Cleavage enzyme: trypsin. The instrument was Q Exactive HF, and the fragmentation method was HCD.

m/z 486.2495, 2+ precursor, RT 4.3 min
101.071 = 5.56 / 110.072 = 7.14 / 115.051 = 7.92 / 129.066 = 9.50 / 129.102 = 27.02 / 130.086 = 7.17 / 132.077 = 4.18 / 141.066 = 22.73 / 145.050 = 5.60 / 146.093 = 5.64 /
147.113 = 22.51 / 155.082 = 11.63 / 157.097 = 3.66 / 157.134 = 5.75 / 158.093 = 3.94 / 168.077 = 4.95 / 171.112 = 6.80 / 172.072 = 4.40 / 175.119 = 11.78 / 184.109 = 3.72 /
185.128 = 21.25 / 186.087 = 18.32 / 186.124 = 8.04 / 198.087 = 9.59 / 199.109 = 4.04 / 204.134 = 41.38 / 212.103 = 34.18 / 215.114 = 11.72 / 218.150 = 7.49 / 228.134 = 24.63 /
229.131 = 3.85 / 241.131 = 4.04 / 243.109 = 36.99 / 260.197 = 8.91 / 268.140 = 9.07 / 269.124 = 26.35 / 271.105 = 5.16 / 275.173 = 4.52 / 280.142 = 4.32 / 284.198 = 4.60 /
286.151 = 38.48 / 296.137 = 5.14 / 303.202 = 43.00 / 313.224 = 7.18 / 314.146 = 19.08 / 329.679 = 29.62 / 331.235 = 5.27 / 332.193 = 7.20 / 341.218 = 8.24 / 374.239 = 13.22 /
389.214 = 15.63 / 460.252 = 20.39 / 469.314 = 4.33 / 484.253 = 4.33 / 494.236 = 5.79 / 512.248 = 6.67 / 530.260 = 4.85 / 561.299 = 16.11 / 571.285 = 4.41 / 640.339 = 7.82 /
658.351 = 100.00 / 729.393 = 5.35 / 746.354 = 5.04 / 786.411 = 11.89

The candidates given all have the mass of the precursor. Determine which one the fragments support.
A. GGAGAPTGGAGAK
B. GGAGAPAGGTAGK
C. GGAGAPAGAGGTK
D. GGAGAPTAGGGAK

Option: D; peptide: GGAGAPTAGGGAK. b and y ions matched: 14 for A, 12 for B, 10 for C and 16 for D.

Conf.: 0.99
Matched peaks: 147.113 y1, 218.150 y2, 275.173 y3, 332.193 y4, 389.214 y5, 460.252 y6, 561.299 y7, 658.351 y8, 329.679 y8^2, 729.393 y9, 786.411 y10, 115.051 b2, 186.087 b3, 243.109 b4, 314.146 b5, 512.248 b7, 129.102 y1-H2O, 130.086 y1-NH3, 640.339 y8-H2O, 168.077 b3-H2O, 296.137 b5-H2O, 494.236 b7-H2O, 158.093 a3, 215.114 a4, 286.151 a5, 484.253 a7, 101.071 GA-CO internal, 129.066 GA internal, 171.112 PT-CO internal, 172.072 GGG internal, 199.109 PT internal